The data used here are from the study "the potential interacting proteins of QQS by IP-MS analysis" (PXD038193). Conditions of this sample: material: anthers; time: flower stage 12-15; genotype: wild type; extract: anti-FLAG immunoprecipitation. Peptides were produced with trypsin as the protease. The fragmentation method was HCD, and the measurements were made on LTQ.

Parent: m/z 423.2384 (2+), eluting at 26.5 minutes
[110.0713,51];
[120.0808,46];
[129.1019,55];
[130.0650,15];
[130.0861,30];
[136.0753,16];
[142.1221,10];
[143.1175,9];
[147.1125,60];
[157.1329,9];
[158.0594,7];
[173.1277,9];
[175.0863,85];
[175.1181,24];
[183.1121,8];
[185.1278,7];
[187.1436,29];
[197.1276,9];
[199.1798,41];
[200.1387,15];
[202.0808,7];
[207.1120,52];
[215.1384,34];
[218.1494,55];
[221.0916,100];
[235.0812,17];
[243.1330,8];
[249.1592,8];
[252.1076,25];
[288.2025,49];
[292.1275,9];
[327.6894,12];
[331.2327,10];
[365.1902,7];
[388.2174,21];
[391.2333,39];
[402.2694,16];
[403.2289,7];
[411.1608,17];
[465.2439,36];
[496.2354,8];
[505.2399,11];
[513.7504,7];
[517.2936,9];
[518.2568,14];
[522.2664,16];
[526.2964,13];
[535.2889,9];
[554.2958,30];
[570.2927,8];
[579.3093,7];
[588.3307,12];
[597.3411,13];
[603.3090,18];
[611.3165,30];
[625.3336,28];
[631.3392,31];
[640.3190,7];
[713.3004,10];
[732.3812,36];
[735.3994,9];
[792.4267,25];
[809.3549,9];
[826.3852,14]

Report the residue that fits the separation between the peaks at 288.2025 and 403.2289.
A residue mass of 115.0269, that of aspartate (D), matches the observed gap of 115.0264.

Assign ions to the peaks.
y2 (288.2025), y6 (732.3812), b2 (215.1384), y5 (631.3392), a2 (187.1436), y1 (175.1181), y4 (518.2568), b2-H2O (197.1276), y3 (403.2289)

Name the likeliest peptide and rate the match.
ITIDDLR (near certain, 98%)
Probably mixed in: LLNHGFADAIAK [z=3] - y1 (147.1125), y2 (218.1494), y3 (331.2327), y4 (402.2694), y5 (517.2936), y6 (588.3307), y7 (735.3994), y8 (792.4267)